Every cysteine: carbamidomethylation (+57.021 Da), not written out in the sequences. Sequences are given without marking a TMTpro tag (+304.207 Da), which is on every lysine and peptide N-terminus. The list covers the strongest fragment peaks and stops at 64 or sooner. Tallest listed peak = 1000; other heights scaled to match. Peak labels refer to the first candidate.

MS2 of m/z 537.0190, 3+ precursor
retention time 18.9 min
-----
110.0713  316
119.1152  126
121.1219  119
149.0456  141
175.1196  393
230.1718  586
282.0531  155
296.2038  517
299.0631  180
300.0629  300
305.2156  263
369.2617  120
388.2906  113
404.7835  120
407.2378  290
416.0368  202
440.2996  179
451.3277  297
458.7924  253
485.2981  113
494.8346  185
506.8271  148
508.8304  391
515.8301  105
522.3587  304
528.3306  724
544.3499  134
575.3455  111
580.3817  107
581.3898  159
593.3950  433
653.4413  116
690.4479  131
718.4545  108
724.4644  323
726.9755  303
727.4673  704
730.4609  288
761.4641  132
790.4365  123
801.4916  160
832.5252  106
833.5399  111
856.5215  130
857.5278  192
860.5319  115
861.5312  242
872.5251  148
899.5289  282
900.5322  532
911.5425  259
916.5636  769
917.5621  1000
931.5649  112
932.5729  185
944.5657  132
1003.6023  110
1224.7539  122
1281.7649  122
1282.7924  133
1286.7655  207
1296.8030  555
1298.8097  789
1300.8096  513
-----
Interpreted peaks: 451.3277: y1 +K, 522.3587: y2 +A, 593.3950: y3 +A, 730.4609: y4 +H, 801.4916: y5 +A, 872.5251: y6 +A, 369.2617: b1²⁺ +K, 404.7835: b2²⁺ +A, 440.2996: b3²⁺ +A, 508.8304: b4²⁺ +H, 544.3499: b5²⁺ +A, 110.0713: immonium H, 305.2156: whole tag
Match: KAAHAAK, 99%
PTMs: only the fixed ones; Chemical formula: C54[13C]21H128N14[15N]6O17; Mass error: +3.6 ppm; Neutral mass: 1608.035 Da; Order taken from the database: none

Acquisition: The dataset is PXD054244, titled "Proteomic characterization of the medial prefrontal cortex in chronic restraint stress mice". Biological source: Mus musculus. Conditions of this sample: material: medial prefrontal cortex. enzyme=trypsin. The peptides were measured on Orbitrap Fusion Lumos.